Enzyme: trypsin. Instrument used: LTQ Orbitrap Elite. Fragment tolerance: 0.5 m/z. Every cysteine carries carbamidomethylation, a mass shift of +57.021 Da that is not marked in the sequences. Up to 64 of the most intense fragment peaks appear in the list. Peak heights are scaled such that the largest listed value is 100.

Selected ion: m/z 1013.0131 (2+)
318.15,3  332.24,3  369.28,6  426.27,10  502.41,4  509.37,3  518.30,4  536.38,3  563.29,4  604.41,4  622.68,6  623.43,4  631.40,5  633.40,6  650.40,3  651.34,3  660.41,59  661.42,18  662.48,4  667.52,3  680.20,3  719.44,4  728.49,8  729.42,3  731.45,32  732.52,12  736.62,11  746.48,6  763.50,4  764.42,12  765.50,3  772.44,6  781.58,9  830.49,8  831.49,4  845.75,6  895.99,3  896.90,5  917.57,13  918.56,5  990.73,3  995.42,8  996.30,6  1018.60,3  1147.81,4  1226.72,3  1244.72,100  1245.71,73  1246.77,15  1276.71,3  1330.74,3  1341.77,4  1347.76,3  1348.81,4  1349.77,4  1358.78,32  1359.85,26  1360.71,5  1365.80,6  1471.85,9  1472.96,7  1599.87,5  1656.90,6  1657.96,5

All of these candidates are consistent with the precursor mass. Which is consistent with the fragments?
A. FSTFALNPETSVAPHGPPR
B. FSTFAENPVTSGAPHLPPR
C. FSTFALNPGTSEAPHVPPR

FSTFALNPETSVAPHGPPR, choice A.

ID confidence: 0.99
Identified fragments: [(369.28, "y3+"), (426.27, "y4+"), (563.29, "y5+"), (660.41, "y6+"), (731.45, "y7+"), (830.49, "y8+"), (917.57, "y9+"), (1018.60, "y10+"), (1244.72, "y12+"), (1358.78, "y13+"), (1471.85, "y14+"), (736.62, "y14++"), (895.99, "y17++"), (667.52, "b6+"), (781.58, "b7+"), (1365.80, "b13+"), (1599.87, "b15+"), (1656.90, "b16+"), (1226.72, "y12-H2O+"), (1341.77, "y13-NH3+"), (318.15, "b3-H2O+"), (536.38, "b5-H2O+"), (650.40, "b6-NH3+"), (763.50, "b7-H2O+"), (764.42, "b7-NH3+"), (1276.71, "b12-H2O+"), (1347.76, "b13-H2O+"), (1348.81, "b13-NH3+"), (661.42, "y6+ 13C"), (732.52, "y7+ 13C"), (765.50, "b7-NH3+ 13C"), (831.49, "y8+ 13C"), (918.56, "y9+ 13C"), (1245.71, "y12+ 13C"), (1349.77, "b13-NH3+ 13C"), (1359.85, "y13+ 13C"), (1472.96, "y14+ 13C"), (1657.96, "b16+ 13C")]